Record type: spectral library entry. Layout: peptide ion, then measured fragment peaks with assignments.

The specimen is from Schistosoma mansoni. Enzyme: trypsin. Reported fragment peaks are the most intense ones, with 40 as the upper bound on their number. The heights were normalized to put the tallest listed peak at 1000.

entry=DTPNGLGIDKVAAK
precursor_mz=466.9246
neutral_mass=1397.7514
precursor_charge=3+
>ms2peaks
- 102.055 | 101,
- 104.053 | 120,
- 110.072 | 273,
- 115.087 | 183,
- 120.081 | 374,
- 126.055 | 331,
- 129.102 | 960 (y1-H2O),
- 130.086 | 322 (y1-NH3),
- 136.076 | 426,
- 143.118 | 166,
- 144.066 | 1000,
- 147.113 | 422 (y1),
- 167.082 | 98,
- 169.134 | 74,
- 175.119 | 231,
- 189.087 | 938 (a2),
- 198.260 | 80,
- 198.271 | 146,
- 212.103 | 231,
- 217.082 | 281 (b2),
- 218.150 | 117 (y2),
- 226.119 | 85,
- 228.134 | 79 (int GLG),
- 269.124 | 346 (int PNG),
- 289.187 | 234 (y3),
- 337.187 | 109,
- 341.145 | 165,
- 354.214 | 91,
- 367.208 | 82,
- 388.256 | 115 (y4),
- 394.694 | 159,
- 394.725 | 105,
- 422.203 | 86,
- 513.306 | 95,
- 516.350 | 215 (y5),
- 631.380 | 300 (y6),
- 655.379 | 86,
- 673.368 | 77,
- 801.482 | 882 (y8),
- 971.587 | 122 (y10)
Estimated confidence: firm, 99%

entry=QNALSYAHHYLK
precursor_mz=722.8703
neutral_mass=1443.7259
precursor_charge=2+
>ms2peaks
- 101.071 | 365 (a1),
- 110.071 | 1000 (H immonium),
- 120.081 | 496,
- 129.102 | 840 (y1-H2O),
- 130.086 | 343 (y1-NH3),
- 136.075 | 741 (Y immonium),
- 147.113 | 654 (y1),
- 173.128 | 247 (int LS-CO),
- 175.119 | 631,
- 181.060 | 212,
- 198.087 | 252,
- 201.123 | 386 (int LS),
- 225.098 | 309 (b2-H2O),
- 226.082 | 486 (b2-NH3),
- 233.165 | 168,
- 243.109 | 380 (b2),
- 260.196 | 278 (y2),
- 269.124 | 189,
- 273.135 | 174 (int HY-CO),
- 275.125 | 222 (int HH),
- 296.135 | 245 (b3-H2O),
- 297.119 | 407 (b3-NH3),
- 301.129 | 368 (int HY),
- 314.146 | 371 (b3),
- 314.206 | 277,
- 392.192 | 246,
- 396.201 | 169,
- 429.177 | 235,
- 447.187 | 278,
- 560.322 | 451 (y4),
- 568.261 | 240,
- 596.256 | 239,
- 693.354 | 228,
- 697.379 | 203 (y5),
- 702.376 | 240,
- 731.331 | 205 (b7-NH3),
- 759.318 | 289,
- 840.396 | 180,
- 867.408 | 203 (b8-H2O),
- 1018.514 | 458 (y8)
Estimated confidence: firm, 99%